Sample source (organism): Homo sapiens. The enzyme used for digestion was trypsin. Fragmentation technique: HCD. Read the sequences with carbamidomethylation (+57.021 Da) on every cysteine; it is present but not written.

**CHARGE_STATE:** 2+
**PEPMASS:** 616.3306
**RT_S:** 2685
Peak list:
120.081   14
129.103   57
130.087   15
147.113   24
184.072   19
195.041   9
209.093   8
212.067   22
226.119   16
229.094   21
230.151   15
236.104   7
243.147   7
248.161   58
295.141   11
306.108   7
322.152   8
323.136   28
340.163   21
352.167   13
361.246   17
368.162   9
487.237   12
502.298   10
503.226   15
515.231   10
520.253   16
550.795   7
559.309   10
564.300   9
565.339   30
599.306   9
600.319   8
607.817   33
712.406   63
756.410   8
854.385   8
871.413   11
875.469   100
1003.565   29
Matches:
1) NNKYFGFITK: 99%
Modifications: none
Molecular formula: C59H86N14O15
Bonds covered: 8 of 9
Protein match: C-Jun-amino-terminal kinase-interacting protein 1 (MAPK8IP1, Q9UQF2)
Position in protein: 653-662
Order not fixed by the main ion series: G6-F7
Identified fragments: 147.113 is y1; 248.161 is y2; 361.246 is y3; 565.339 is y5; 712.406 is y6; 875.469 is y7; 1003.565 is y8; 559.309 is y9(2+); 229.094 is b2; 520.253 is b4; 871.413 is b7; 129.103 is y1-H2O; 130.087 is y1-NH3; 230.151 is y2-H2O; 550.795 is y9-NH3(2+); 212.067 is b2-NH3; 340.163 is b3-NH3; 503.226 is b4-NH3; 854.385 is b7-NH3; 607.817 is precursor-NH3(2+); 243.147 is internal NK; 352.167 is internal FGF; 368.162 is internal YFG; 515.231 is internal YFGF; 120.081 is immonium F